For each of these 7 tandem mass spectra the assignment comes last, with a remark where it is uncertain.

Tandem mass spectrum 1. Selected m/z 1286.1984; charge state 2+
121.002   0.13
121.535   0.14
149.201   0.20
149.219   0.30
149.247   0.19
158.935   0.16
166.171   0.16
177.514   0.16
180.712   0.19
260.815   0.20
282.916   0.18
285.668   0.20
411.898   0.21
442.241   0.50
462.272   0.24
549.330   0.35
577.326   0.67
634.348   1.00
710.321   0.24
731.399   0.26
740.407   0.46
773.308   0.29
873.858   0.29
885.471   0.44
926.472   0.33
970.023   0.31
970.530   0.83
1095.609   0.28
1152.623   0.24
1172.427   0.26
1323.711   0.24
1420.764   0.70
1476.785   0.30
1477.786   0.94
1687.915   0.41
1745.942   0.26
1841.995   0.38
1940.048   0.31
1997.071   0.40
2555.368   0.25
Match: [TMTpro]-GSQGPPGPIGPP[Oxidation]GLIGEQGIP[Oxidation]GPR
Confidence in the match: 0.35
Matched peaks:
121.002   0.13 <?>
121.535   0.14 <?>
149.201   0.20 <?>
149.219   0.30 <?>
149.247   0.19 <?>
158.935   0.16 <?>
166.171   0.16 <?>
177.514   0.16 <?>
180.712   0.19 <?>
260.815   0.20 <?>
282.916   0.18 <?>
285.668   0.20 <?>
411.898   0.21 <?>
442.241   0.50 <y4>
462.272   0.24 <int PPGPI>
549.330   0.35 <a3>
577.326   0.67 <b3>
634.348   1.00 <b4>
710.321   0.24 <?>
731.399   0.26 <b5>
740.407   0.46 <y7>
773.308   0.29 <?>
873.858   0.29 <?>
885.471   0.44 <b7>
926.472   0.33 <y9>
970.023   0.31 <?>
970.530   0.83 <?>
1095.609   0.28 <b9>
1152.623   0.24 <b10>
1172.427   0.26 <?>
1323.711   0.24 <?>
1420.764   0.70 <?>
1476.785   0.30 <y15>
1477.786   0.94 <?>
1687.915   0.41 <?>
1745.942   0.26 <?>
1841.995   0.38 <?>
1940.048   0.31 <?>
1997.071   0.40 <?>
2555.368   0.25 <?>

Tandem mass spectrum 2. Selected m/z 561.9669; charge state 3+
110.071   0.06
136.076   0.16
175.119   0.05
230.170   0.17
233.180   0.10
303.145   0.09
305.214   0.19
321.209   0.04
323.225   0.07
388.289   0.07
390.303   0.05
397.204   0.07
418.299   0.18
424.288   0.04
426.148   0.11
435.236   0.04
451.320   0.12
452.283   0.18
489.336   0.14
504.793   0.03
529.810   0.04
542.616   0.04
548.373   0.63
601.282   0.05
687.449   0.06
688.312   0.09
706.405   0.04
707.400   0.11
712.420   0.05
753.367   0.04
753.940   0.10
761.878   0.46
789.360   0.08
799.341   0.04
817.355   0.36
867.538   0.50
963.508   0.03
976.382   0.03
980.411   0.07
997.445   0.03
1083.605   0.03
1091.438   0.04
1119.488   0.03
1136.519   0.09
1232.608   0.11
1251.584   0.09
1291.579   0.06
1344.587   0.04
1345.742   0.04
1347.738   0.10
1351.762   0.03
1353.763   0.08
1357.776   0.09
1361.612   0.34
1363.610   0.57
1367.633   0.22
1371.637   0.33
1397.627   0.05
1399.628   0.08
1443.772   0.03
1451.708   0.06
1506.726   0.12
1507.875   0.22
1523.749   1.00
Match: [+304.2071]-FC[+45.9877]SEYRPK[+304.2071]
Confidence in the match: 0.90
Matched peaks:
110.071   0.06 <?>
136.076   0.16 <imm. Y>
175.119   0.05 <?>
230.170   0.17 <?>
233.180   0.10 <?>
303.145   0.09 <?>
305.214   0.19 <whole tag>
321.209   0.04 <?>
323.225   0.07 <?>
388.289   0.07 <?>
390.303   0.05 <?>
397.204   0.07 <?>
418.299   0.18 <?>
424.288   0.04 <a1>
426.148   0.11 <?>
435.236   0.04 <?>
451.320   0.12 <y1>
452.283   0.18 <b1>
489.336   0.14 <?>
504.793   0.03 <?>
529.810   0.04 <?>
542.616   0.04 <?>
548.373   0.63 <y2>
601.282   0.05 <b2>
687.449   0.06 <y3-NH3>
688.312   0.09 <b3>
706.405   0.04 <?>
707.400   0.11 <?>
712.420   0.05 <?>
753.367   0.04 <?>
753.940   0.10 <?>
761.878   0.46 <?>
789.360   0.08 <a4>
799.341   0.04 <b4-H2O>
817.355   0.36 <b4>
867.538   0.50 <y4>
963.508   0.03 <?>
976.382   0.03 <?>
980.411   0.07 <b5>
997.445   0.03 <?>
1083.605   0.03 <y6>
1091.438   0.04 <?>
1119.488   0.03 <b6-NH3>
1136.519   0.09 <b6>
1232.608   0.11 <y7>
1251.584   0.09 <?>
1291.579   0.06 <?>
1344.587   0.04 <?>
1345.742   0.04 <?>
1347.738   0.10 <?>
1351.762   0.03 <?>
1353.763   0.08 <?>
1357.776   0.09 <?>
1361.612   0.34 <?>
1363.610   0.57 <?>
1367.633   0.22 <?>
1371.637   0.33 <?>
1397.627   0.05 <?>
1399.628   0.08 <?>
1443.772   0.03 <?>
1451.708   0.06 <?>
1506.726   0.12 <?>
1507.875   0.22 <?>
1523.749   1.00 <?>

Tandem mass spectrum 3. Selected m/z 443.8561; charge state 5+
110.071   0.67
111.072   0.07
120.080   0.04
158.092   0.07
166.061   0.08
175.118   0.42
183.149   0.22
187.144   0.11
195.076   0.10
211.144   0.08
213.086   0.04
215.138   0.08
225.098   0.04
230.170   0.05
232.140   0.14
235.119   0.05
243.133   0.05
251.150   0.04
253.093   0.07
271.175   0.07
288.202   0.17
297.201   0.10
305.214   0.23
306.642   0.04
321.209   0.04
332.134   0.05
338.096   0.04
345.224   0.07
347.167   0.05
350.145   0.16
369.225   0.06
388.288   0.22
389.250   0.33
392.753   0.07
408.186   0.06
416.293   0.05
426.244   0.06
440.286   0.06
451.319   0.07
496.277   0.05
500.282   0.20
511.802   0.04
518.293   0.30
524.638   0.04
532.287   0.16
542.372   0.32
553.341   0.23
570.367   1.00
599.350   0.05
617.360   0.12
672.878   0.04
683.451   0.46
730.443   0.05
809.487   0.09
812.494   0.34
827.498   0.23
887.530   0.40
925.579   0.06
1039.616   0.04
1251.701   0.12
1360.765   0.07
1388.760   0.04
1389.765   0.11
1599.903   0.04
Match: K[TMTpro]HLEINPDHPIVETLR
Confidence in the match: 0.85
Could also be: [TMTpro]-KHLEINPDHPIVETLR (0.10)
Matched intensity: 74%
Protein match: Heat shock protein HSP 90-beta (Hsp90ab1, P11499)
Matched peaks, taking the likeliest candidate:
110.071   0.67 <imm. H>
111.072   0.07 <?>
120.080   0.04 <?>
158.092   0.07 <y1-NH3>
166.061   0.08 <?>
175.118   0.42 <y1>
183.149   0.22 <int PI-CO>
187.144   0.11 <int TL-CO>
195.076   0.10 <?>
211.144   0.08 <int PI>
213.086   0.04 <int PD>
215.138   0.08 <int TL>
225.098   0.04 <int DH-CO>
230.170   0.05 <?>
232.140   0.14 <?>
235.119   0.05 <int HP>
243.133   0.05 <int LE>
251.150   0.04 <int HL>
253.093   0.07 <int DH>
271.175   0.07 <y2-NH3>
288.202   0.17 <y2>
297.201   0.10 <?>
305.214   0.23 <whole tag>
306.642   0.04 <?>
321.209   0.04 <?>
332.134   0.05 <?>
338.096   0.04 <?>
345.224   0.07 <?>
347.167   0.05 <?>
350.145   0.16 <int PDH>
369.225   0.06 <?>
388.288   0.22 <?>
389.250   0.33 <y3>
392.753   0.07 <?>
408.186   0.06 <?>
416.293   0.05 <?>
426.244   0.06 <?>
440.286   0.06 <?>
451.319   0.07 <?>
496.277   0.05 <?>
500.282   0.20 <y4-H2O>
511.802   0.04 <b6-NH3 2+>
518.293   0.30 <y4>
524.638   0.04 <?>
532.287   0.16 <?>
542.372   0.32 <a2>
553.341   0.23 <b2-NH3>
570.367   1.00 <b2>
599.350   0.05 <y5-H2O>
617.360   0.12 <y5>
672.878   0.04 <?>
683.451   0.46 <b3>
730.443   0.05 <y6>
809.487   0.09 <y7-H2O>
812.494   0.34 <b4>
827.498   0.23 <y7>
887.530   0.40 <?>
925.579   0.06 <b5>
1039.616   0.04 <b6>
1251.701   0.12 <b8>
1360.765   0.07 <a9>
1388.760   0.04 <b9>
1389.765   0.11 <?>
1599.903   0.04 <?>

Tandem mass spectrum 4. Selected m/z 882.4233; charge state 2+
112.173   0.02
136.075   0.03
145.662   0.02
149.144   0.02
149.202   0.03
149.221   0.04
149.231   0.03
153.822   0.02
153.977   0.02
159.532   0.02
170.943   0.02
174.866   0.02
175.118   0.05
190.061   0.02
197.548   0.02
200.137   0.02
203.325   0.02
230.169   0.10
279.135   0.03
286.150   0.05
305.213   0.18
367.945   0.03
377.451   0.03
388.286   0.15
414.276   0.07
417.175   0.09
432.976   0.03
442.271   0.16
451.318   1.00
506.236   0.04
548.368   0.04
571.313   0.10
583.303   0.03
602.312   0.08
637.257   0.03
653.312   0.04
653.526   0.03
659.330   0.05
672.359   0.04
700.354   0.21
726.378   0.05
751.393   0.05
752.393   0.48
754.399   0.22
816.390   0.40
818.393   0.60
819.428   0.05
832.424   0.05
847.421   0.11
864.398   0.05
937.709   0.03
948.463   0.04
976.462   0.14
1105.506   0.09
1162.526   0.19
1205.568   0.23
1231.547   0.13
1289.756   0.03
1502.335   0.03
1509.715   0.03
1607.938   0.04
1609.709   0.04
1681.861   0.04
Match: [+304.2071]-HEEFEEGC[+45.9877]K[+304.2071] at M+2
Confidence in the match: 0.80
Matched peaks:
112.173   0.02 <?>
136.075   0.03 <?>
145.662   0.02 <?>
149.144   0.02 <?>
149.202   0.03 <?>
149.221   0.04 <?>
149.231   0.03 <?>
153.822   0.02 <?>
153.977   0.02 <?>
159.532   0.02 <?>
170.943   0.02 <?>
174.866   0.02 <?>
175.118   0.05 <?>
190.061   0.02 <?>
197.548   0.02 <?>
200.137   0.02 <?>
203.325   0.02 <?>
230.169   0.10 <?>
279.135   0.03 <?>
286.150   0.05 <?>
305.213   0.18 <whole tag>
367.945   0.03 <?>
377.451   0.03 <?>
388.286   0.15 <?>
414.276   0.07 <a1>
417.175   0.09 <?>
432.976   0.03 <?>
442.271   0.16 <b1>
451.318   1.00 <y1>
506.236   0.04 <?>
548.368   0.04 <?>
571.313   0.10 <b2>
583.303   0.03 <?>
602.312   0.08 <?>
637.257   0.03 <?>
653.312   0.04 <?>
653.526   0.03 <?>
659.330   0.05 <?>
672.359   0.04 <a3>
700.354   0.21 <b3>
726.378   0.05 <?>
751.393   0.05 <?>
752.393   0.48 <?>
754.399   0.22 <?>
816.390   0.40 <?>
818.393   0.60 <?>
819.428   0.05 <a4>
832.424   0.05 <?>
847.421   0.11 <b4>
864.398   0.05 <?>
937.709   0.03 <?>
948.463   0.04 <a5>
976.462   0.14 <b5>
1105.506   0.09 <b6>
1162.526   0.19 <b7>
1205.568   0.23 <?>
1231.547   0.13 <?>
1289.756   0.03 <?>
1502.335   0.03 <?>
1509.715   0.03 <?>
1607.938   0.04 <?>
1609.709   0.04 <?>
1681.861   0.04 <?>

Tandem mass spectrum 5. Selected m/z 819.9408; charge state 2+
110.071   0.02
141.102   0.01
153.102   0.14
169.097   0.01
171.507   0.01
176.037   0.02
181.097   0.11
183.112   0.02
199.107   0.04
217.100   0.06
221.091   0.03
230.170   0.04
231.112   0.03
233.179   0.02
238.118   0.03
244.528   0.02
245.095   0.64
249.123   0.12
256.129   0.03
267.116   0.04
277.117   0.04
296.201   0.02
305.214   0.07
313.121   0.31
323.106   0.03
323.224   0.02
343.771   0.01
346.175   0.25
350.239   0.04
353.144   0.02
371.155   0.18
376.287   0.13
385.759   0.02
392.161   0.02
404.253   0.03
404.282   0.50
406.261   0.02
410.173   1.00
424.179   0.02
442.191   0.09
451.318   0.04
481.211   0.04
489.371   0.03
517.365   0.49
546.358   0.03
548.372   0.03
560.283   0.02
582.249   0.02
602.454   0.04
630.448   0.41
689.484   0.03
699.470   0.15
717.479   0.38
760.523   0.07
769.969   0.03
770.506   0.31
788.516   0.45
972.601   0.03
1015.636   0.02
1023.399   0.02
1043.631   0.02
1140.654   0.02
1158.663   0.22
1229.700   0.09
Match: [TMTpro]-VIISAPSADAPM[Oxidation]F
Confidence in the match: 0.98
Matched intensity: 86%
Matched peaks:
110.071   0.02 <?>
141.102   0.01 <int AP-CO>
153.102   0.14 <?>
169.097   0.01 <int AP>
171.507   0.01 <?>
176.037   0.02 <?>
181.097   0.11 <?>
183.112   0.02 <?>
199.107   0.04 <?>
217.100   0.06 <int PM[Oxidation]-CO>
221.091   0.03 <?>
230.170   0.04 <?>
231.112   0.03 <?>
233.179   0.02 <?>
238.118   0.03 <int SAP-H2O>
244.528   0.02 <?>
245.095   0.64 <int PM[Oxidation]>
249.123   0.12 <y2-CH4SO>
256.129   0.03 <int SAP>
267.116   0.04 <?>
277.117   0.04 <?>
296.201   0.02 <?>
305.214   0.07 <whole tag>
313.121   0.31 <y2>
323.106   0.03 <?>
323.224   0.02 <?>
343.771   0.01 <?>
346.175   0.25 <y3-CH4SO>
350.239   0.04 <?>
353.144   0.02 <?>
371.155   0.18 <int PSAD>
376.287   0.13 <a1>
385.759   0.02 <?>
392.161   0.02 <y3-H2O>
404.253   0.03 <?>
404.282   0.50 <b1>
406.261   0.02 <?>
410.173   1.00 <y3>
424.179   0.02 <?>
442.191   0.09 <int PSADA>
451.318   0.04 <?>
481.211   0.04 <y4>
489.371   0.03 <a2>
517.365   0.49 <b2>
546.358   0.03 <?>
548.372   0.03 <?>
560.283   0.02 <?>
582.249   0.02 <?>
602.454   0.04 <a3>
630.448   0.41 <b3>
689.484   0.03 <a4>
699.470   0.15 <b4-H2O>
717.479   0.38 <b4>
760.523   0.07 <a5>
769.969   0.03 <?>
770.506   0.31 <b5-H2O>
788.516   0.45 <b5>
972.601   0.03 <b7>
1015.636   0.02 <a8>
1023.399   0.02 <?>
1043.631   0.02 <b8>
1140.654   0.02 <b9-H2O>
1158.663   0.22 <b9>
1229.700   0.09 <b10>

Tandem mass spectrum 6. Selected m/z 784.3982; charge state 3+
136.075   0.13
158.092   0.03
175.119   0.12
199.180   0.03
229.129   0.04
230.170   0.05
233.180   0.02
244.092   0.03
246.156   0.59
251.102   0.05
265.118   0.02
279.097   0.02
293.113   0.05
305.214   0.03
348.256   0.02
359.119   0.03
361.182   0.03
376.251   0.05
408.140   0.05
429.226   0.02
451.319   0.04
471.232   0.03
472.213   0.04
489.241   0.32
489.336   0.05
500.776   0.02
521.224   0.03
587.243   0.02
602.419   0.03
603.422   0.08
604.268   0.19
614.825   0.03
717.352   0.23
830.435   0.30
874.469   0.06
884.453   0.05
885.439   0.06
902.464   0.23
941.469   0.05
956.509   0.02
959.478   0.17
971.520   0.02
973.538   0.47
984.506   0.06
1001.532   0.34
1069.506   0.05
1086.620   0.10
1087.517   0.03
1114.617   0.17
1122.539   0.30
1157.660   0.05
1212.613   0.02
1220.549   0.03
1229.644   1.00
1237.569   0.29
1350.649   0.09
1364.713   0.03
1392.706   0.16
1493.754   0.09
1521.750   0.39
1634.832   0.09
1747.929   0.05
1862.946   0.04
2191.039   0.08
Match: [TMTpro]-RAED[Dehydrated]GSVIDYELIDQDAR
Confidence in the match: 0.40
Could also be: [TMTpro]-RAE[Dehydrated]DGSVIDYELIDQDAR (0.25); [TMTpro]-RAEDGS[Dehydrated]VIDYELIDQDAR (0.20)
Protein match: Annexin A2 (Anxa2, P07356)
Matched peaks, taking the likeliest candidate:
136.075   0.13 <imm. Y>
158.092   0.03 <y1-NH3>
175.119   0.12 <y1>
199.180   0.03 <?>
229.129   0.04 <y2-NH3>
230.170   0.05 <?>
233.180   0.02 <?>
244.092   0.03 <int DQ>
246.156   0.59 <y2>
251.102   0.05 <int DY-CO>
265.118   0.02 <int YE-CO>
279.097   0.02 <int DY>
293.113   0.05 <int YE>
305.214   0.03 <whole tag>
348.256   0.02 <?>
359.119   0.03 <int DQD>
361.182   0.03 <y3>
376.251   0.05 <?>
408.140   0.05 <int DYE>
429.226   0.02 <?>
451.319   0.04 <?>
471.232   0.03 <y4-H2O>
472.213   0.04 <y4-NH3>
489.241   0.32 <y4>
489.336   0.05 <?>
500.776   0.02 <?>
521.224   0.03 <int IDYE>
587.243   0.02 <y5-NH3>
602.419   0.03 <?>
603.422   0.08 <?>
604.268   0.19 <y5>
614.825   0.03 <?>
717.352   0.23 <y6>
830.435   0.30 <y7>
874.469   0.06 <b13 2+>
884.453   0.05 <b6-H2O>
885.439   0.06 <b6-NH3>
902.464   0.23 <b6>
941.469   0.05 <y8-H2O>
956.509   0.02 <?>
959.478   0.17 <y8>
971.520   0.02 <?>
973.538   0.47 <a7>
984.506   0.06 <b7-NH3>
1001.532   0.34 <b7>
1069.506   0.05 <?>
1086.620   0.10 <a8>
1087.517   0.03 <?>
1114.617   0.17 <b8>
1122.539   0.30 <y9>
1157.660   0.05 <?>
1212.613   0.02 <b9-NH3>
1220.549   0.03 <y10-NH3>
1229.644   1.00 <b9>
1237.569   0.29 <y10>
1350.649   0.09 <y11>
1364.713   0.03 <a10>
1392.706   0.16 <b10>
1493.754   0.09 <a11>
1521.750   0.39 <b11>
1634.832   0.09 <b12>
1747.929   0.05 <b13>
1862.946   0.04 <b14>
2191.039   0.08 <?>

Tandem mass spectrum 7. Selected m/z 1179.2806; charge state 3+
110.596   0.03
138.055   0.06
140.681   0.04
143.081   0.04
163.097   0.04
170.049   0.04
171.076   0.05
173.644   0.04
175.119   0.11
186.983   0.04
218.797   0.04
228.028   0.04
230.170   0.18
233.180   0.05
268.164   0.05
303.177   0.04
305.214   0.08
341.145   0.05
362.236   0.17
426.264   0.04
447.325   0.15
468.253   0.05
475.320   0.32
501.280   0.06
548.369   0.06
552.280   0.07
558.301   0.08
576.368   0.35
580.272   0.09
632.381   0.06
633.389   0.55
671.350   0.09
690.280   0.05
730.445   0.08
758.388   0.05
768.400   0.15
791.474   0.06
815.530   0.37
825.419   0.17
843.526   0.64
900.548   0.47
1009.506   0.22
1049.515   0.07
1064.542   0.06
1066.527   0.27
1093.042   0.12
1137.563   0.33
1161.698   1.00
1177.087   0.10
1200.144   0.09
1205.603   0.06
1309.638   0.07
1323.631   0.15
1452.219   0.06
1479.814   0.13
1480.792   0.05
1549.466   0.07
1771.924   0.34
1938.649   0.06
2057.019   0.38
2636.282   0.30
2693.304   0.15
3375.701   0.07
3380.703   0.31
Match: unassigned

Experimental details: Sample: Mus musculus. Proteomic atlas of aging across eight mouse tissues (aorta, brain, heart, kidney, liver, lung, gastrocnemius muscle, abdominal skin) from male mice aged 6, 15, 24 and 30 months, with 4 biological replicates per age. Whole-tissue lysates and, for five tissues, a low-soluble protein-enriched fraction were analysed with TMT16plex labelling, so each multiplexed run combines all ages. Proteins were subjected to digestion with trypsin. Measured on Orbitrap Fusion Lumos.